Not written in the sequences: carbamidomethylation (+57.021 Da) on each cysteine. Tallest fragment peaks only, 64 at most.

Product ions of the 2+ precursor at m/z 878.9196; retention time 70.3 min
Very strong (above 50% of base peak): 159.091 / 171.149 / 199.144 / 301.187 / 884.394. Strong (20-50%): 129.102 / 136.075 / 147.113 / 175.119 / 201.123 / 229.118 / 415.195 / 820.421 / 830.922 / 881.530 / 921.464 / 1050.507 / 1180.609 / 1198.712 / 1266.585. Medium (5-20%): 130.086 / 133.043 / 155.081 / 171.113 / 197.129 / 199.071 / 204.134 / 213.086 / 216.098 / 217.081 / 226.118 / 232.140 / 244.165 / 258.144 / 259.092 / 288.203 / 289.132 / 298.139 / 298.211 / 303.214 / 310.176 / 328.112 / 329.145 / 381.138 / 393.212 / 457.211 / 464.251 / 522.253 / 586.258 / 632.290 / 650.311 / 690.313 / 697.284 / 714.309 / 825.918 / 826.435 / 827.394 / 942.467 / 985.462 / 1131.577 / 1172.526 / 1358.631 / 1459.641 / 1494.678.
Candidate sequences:
1) VVVESEETGIQEM(+15.99)YK - high, 99%
Modifications: oxidation on M13; Elemental formula: C75H121N17O29S; Calculated monoisotopic mass: 1755.8237 Da; Mass error: +0.5 ppm; Intensity explained: 40%; Bond coverage: 9 of 14; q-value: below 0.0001; From protein: Glycine amidinotransferase (A0A3Q0KNU0); Residues: 354-368; Observed mass: 1755.825 Da; Order taken from the database: E4-E7, T8-G9
Peak annotations: 147.113 y1 | 310.176 y2 | 457.211 y3 | 586.258 y4 | 714.309 y5 | 827.394 y6 | 985.462 y8 | 199.144 b2 | 298.211 b3 | 129.102 y1-18 | 130.086 y1-17 | 393.212 y3-64 | 522.253 y4-64 | 650.311 y5-64 | 697.284 y5-17 | 820.421 y7-64 | 921.464 y8-64 | 1050.507 y9-64 | 1266.585 y11-64 | 171.149 a2 | 136.075 Imm-Y

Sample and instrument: The sample derives from Schistosoma mansoni. Proteins were digested with trypsin.